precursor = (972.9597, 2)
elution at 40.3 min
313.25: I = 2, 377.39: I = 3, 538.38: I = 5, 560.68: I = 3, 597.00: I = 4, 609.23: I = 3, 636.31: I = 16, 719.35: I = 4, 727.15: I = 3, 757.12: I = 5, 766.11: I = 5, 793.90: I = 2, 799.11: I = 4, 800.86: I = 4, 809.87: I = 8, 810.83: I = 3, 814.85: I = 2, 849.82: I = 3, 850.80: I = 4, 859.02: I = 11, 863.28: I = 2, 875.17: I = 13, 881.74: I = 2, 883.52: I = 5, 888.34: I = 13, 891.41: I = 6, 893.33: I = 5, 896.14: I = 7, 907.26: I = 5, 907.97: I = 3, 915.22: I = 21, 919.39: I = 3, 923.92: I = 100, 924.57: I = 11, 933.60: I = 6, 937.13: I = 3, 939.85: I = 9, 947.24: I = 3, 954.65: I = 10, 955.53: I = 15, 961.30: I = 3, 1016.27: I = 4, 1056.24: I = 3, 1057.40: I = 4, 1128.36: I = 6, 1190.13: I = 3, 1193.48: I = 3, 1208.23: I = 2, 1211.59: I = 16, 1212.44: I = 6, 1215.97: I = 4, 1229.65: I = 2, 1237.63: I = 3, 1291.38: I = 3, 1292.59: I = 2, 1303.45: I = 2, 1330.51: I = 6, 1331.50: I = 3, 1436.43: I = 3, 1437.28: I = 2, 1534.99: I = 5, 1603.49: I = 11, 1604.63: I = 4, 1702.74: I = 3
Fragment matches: y3-H3PO4+ (313.25), y5-H3PO4+ (538.38), y5+ (636.31), y6-H3PO4+ (719.35), y15++ (859.02), y7+ (888.34), precursor-H3PO4++ (923.92), b10+ (1057.40), b12-H3PO4+ (1211.59), b12-H3PO4+ 13C (1212.44), y11+ (1330.51), b15-H3PO4+ (1603.49), b15-H3PO4+ 13C (1604.63)
ID: LDSVTVNSLKAT[Phospho]PQS[Phospho]PK, 98%
Modifications: phosphorylation on T12 and phosphorylation on S15
Calculated mass: 1943.9006 Da
Precursor mass error: +2.2 ppm
Protein: Inner centromere protein (Incenp, Q9WU62)
Location: 204-220
Protein's organism: Mus musculus
Residues the ladder does not order: L1-D2, S3-V6, N7-K10, A11-T12, P13-K17

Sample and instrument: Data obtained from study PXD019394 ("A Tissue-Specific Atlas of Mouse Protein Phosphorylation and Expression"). Sample from Mus musculus. The sample: run type: fraction series; material: testis; extract: phosphopeptides, SCX-IMAC enrichment; fraction: 5. Proteolysis was carried out with trypsin. For these measurements the instrument was LTQ Orbitrap and fragmentation was done by CID. MS2 resolution: low (0.5 m/z tolerance).